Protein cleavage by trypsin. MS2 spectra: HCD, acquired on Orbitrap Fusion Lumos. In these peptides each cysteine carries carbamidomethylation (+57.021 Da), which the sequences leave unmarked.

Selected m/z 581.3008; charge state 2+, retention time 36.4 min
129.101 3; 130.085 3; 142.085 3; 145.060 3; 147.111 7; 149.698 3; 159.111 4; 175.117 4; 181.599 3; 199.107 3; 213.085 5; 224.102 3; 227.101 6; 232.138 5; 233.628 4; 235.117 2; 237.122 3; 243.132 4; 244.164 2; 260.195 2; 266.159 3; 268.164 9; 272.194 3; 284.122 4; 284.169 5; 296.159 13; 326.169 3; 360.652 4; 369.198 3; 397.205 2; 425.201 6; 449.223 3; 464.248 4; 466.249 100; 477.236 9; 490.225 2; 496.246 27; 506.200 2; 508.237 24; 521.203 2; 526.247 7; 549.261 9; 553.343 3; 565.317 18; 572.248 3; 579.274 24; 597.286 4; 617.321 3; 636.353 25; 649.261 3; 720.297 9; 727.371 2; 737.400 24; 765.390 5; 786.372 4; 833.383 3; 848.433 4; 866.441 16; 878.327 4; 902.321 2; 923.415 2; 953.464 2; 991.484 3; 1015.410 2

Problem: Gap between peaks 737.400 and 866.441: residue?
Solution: Delta = 129.041; match: glutamate (E) (residue mass 129.043).

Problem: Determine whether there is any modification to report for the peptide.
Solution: Yes, as follows: cyclisation to pyroglutamate on the N-terminus.

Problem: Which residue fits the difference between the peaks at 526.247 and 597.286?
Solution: With a residue mass of 71.037, alanine (A) matches the gap of 71.039.

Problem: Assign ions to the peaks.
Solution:
175.117	y1
232.138	y2
369.198	y3
466.249	y4
565.317	y5
636.353	y6
737.400	y7
866.441	y8
296.159	b3
425.201	b4
526.247	b5
597.286	b6
449.223	y4-NH3
848.433	y8-H2O
508.237	b5-H2O
579.274	b6-H2O
268.164	a3
397.205	a4
235.117	int PH
243.132	int IE

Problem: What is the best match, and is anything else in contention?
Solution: (-17.03)-QAIETAVPHGR
Match probability: 0.99
Other contenders: none close

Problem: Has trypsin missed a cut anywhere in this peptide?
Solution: No.

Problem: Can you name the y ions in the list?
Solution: y1, y2, y3, y4, y5, y6, y7 and y8.